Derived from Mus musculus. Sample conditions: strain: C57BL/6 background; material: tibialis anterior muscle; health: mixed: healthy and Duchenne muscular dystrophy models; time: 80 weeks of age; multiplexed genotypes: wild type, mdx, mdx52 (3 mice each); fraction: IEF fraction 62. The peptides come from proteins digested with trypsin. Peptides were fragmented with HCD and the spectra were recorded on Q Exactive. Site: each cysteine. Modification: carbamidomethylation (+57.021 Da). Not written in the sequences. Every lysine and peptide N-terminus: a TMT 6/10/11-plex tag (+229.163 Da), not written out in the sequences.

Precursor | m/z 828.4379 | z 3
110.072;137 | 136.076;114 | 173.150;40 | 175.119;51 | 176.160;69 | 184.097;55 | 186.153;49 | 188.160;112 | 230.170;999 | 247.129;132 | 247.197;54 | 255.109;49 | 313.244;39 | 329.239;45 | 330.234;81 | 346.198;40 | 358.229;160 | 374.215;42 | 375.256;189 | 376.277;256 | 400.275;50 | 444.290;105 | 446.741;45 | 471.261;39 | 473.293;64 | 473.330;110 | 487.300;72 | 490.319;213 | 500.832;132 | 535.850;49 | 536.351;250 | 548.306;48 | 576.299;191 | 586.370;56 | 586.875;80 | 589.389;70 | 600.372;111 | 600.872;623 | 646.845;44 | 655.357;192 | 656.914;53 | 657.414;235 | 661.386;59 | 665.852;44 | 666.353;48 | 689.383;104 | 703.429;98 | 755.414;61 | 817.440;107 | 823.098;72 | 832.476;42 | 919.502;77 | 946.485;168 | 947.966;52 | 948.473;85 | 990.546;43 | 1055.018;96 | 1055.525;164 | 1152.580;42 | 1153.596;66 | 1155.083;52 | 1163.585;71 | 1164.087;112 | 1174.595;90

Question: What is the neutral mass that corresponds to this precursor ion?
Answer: The calculation (m/z − 1.00728) × 3 returns 2482.292 Da.

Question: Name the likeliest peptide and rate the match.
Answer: QW(+31.99)LQEIDRYASENVNK (high)

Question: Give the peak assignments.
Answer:
376.28 y1
490.32 y2
589.39 y3
703.43 y4
832.48 y5
919.50 y6
990.55 y7
1153.60 y8
655.36 y9++
358.23 b1
576.30 b2
689.38 b3
817.44 b4
946.49 b5
1174.60 b7
665.85 b8++
947.97 b13++
473.29 y2-NH3
646.85 y9-NH3++
1055.02 y15-NH3++
330.23 a1
548.31 a2
661.39 a3
136.08 Y immonium
230.17 tag ion
666.35 b8++ 13C
948.47 b13++ 13C
1055.53 y15-NH3++ 13C

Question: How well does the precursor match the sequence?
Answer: Since the calculated m/z is 828.4359, the error works out to +2.4 ppm.